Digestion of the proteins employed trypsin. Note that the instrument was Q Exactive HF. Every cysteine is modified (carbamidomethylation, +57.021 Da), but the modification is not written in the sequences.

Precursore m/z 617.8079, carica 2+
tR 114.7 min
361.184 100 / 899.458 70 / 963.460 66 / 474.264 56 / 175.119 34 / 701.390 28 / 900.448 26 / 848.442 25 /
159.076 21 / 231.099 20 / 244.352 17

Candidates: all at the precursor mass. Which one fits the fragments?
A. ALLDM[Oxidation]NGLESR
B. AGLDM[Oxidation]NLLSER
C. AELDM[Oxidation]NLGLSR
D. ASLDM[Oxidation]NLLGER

It's D: ASLDM[Oxidation]NLLGER. Matched b and y ion counts: 1 for A, 1 for B, 1 for C and 7 for D.

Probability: 0.99
Annotated peaks:
159.076  b2
175.119  y1
361.184  y3
474.264  y4
701.390  y6
848.442  y7
899.458  y8-CH4SO
963.460  y8